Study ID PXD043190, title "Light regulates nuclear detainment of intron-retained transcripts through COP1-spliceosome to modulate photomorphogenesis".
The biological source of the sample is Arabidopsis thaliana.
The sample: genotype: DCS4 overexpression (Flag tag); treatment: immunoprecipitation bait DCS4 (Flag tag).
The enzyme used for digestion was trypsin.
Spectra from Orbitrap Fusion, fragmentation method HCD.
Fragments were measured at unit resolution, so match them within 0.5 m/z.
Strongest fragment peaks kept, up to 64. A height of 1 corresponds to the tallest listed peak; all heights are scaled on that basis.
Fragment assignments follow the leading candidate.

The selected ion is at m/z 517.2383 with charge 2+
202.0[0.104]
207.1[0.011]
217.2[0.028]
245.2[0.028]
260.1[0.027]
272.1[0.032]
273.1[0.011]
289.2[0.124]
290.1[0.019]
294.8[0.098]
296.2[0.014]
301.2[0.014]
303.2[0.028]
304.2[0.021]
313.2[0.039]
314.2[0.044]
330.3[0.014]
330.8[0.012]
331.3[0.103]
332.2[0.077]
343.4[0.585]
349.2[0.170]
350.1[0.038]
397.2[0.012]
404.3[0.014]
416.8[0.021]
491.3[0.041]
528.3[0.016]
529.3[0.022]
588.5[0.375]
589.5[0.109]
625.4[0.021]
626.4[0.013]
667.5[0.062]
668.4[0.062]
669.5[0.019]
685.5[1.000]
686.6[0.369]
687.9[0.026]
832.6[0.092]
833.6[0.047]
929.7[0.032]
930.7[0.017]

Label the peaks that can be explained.
y3 +GGR 289.2, y4 +D 404.3, y5 +S 491.3, y6 +P 588.5, y6++ 294.8, y7 +P 685.5, y7++ 343.4, y8 +F 832.6, y8++ 416.8, b2 +NS 202.0, b3 +F 349.2, y3-NH3 272.1, y7-H2O 667.5, b3-H2O 331.3, b3 13C 350.1, y6 13C 589.5, y7 13C 686.6, y8 13C 833.6

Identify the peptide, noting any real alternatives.
NSFPPSDGGR
Probability: 99%

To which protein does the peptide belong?
ATP-dependent RNA helicase DEAH11, chloroplastic (At4g01020, P0CE10), residues 3 to 12; it is shared, with other genes numbering 7.

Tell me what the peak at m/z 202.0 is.
Assignment for m/z 202.0: b2, i.e. the first 2 residues (NS), charge 1+.

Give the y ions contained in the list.
y3, y4, y5, y6, y7 and y8.